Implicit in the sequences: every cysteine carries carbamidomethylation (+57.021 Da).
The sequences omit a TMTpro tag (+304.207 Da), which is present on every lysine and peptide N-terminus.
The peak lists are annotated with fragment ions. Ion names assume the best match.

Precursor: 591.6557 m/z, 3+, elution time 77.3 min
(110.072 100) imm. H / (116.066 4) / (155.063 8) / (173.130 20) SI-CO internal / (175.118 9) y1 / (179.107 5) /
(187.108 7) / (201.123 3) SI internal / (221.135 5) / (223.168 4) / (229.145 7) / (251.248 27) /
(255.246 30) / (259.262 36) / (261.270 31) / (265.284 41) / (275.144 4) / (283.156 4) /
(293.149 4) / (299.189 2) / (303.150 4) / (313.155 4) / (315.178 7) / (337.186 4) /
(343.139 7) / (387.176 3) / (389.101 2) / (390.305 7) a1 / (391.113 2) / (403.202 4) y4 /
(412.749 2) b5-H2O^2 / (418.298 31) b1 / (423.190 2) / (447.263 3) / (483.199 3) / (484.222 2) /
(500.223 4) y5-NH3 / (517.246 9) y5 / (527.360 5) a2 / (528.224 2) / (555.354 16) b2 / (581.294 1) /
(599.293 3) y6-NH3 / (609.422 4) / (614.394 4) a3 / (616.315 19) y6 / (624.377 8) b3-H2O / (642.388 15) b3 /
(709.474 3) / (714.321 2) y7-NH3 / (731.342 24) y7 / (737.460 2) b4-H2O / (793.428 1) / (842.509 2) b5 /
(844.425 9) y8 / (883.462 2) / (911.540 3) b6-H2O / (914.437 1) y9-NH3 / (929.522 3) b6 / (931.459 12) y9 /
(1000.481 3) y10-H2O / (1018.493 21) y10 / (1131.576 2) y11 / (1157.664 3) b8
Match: LHSISSIDVNGGNR
Match probability: 99%
Other contenders: none
Mods: only the fixed ones
Precursor error: -2.7 ppm
Cleavages seen: 11 of 13
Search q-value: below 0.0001
Observed mass: 1771.945 Da

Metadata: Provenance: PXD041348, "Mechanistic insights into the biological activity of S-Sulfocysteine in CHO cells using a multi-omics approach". The sample is from Cricetulus griseus. Protease: trypsin. The peptides were measured on timsTOF Pro.